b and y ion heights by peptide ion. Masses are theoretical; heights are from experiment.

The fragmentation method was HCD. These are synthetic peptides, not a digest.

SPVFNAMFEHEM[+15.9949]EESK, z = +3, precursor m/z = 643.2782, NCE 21
185.0921 17 = b2, 234.1448 8 = y2, 284.1605 25 = b3
692.2814 8 = y11++, 749.3029 50 = y12++, 822.8371 100 = y13++
847.8449 17 = b14++, 872.3713 67 = y14++

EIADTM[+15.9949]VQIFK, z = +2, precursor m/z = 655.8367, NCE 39
147.1128 76 = y1, 243.1339 39 = b2, 294.1812 100 = y2
407.2653 50 = y3, 535.3239 39 = y4, 634.3923 40 = y5
781.4277 14 = y6, 882.4753 24 = y7, 997.5023 16 = y8
1068.5394 23 = y9

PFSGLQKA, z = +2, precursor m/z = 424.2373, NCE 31
218.1499 78 = y2, 230.1499 3 = y4++, 245.1284 65 = b2
332.1605 25 = b3, 346.2085 23 = y3, 389.1819 48 = b4
459.2926 8 = y4, 502.2660 35 = b5, 516.3140 18 = y5
603.3461 100 = y6, 630.3246 12 = b6, 750.4145 87 = y7

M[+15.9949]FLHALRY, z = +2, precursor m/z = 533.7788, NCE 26
182.0812 35 = y1, 295.1111 33 = b2, 330.1848 14 = y5++
338.1823 12 = y2, 386.7269 23 = y6++, 408.1952 46 = b3
443.2418 34 = b7++, 451.2664 19 = y3, 460.2610 9 = y7++
522.3035 48 = y4, 545.2541 19 = b4, 616.2912 9 = b5
659.3624 100 = y5, 729.3752 8 = b6, 772.4464 46 = y6
919.5148 9 = y7

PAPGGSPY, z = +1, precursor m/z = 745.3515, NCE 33
169.0972 8 = b2, 182.0812 1 = y1, 266.1499 1 = b3
279.1339 73 = y2, 323.1714 3 = b4, 366.1660 9 = y3
380.1928 4 = b5, 467.2249 19 = b6, 480.2089 2 = y5
564.2776 1 = b7, 577.2617 100 = y6, 648.2988 9 = y7

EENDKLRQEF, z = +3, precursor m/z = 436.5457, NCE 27
166.0863 95 = y1, 259.0925 4 = b2, 410.7374 19 = y6++
443.2249 11 = b7++, 468.2509 34 = y7++, 507.2542 9 = b8++
525.2723 100 = y8++, 571.7755 16 = b9++, 579.2885 22 = y4
589.7936 23 = y9++, 692.3726 19 = y5, 820.4676 3 = y6

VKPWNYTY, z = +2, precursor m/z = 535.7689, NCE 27
182.0812 100 = y1, 228.1707 49 = b2, 283.1288 49 = y2
313.1765 2 = b5++, 394.7081 6 = b6++, 445.2320 6 = b7++
446.1922 4 = y3, 486.2347 1 = y7++, 511.3027 3 = b4
560.2351 4 = y4, 625.3456 10 = b5, 788.4090 24 = b6
843.3672 70 = y6, 889.4567 35 = b7, 971.4622 16 = y7

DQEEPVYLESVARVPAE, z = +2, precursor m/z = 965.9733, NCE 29
148.0604 5 = y1, 219.0975 11 = y2, 244.0928 88 = b2
316.1503 100 = y3, 373.1354 74 = b3, 415.2187 18 = y4
502.1780 39 = b4, 571.3198 26 = y5, 599.2308 6 = b5
642.3569 42 = y6, 698.2991 12 = b6, 715.3879 16 = y13++
741.4254 14 = y7, 758.8676 2 = b13++, 779.9092 2 = y14++
808.4017 2 = b14++, 828.4574 50 = y8, 856.9282 1 = b15++
861.3625 14 = b7, 892.4467 1 = b16++, 908.4598 2 = y16++
957.5000 61 = y9, 974.4465 10 = b8, 1070.5841 56 = y10
1103.4891 4 = b9, 1233.6473 52 = y11, 1332.7158 6 = y12
1429.7686 53 = y13, 1516.7278 3 = b13, 1558.8112 2 = y14
1615.7963 1 = b14

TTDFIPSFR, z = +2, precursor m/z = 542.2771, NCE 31
203.1026 19 = b2, 318.1296 20 = b3, 409.2194 2 = y3
465.1980 14 = b4, 506.2722 100 = y4, 578.2820 2 = b5
619.3562 22 = y5, 766.4246 24 = y6, 881.4516 54 = y7
982.4993 3 = y8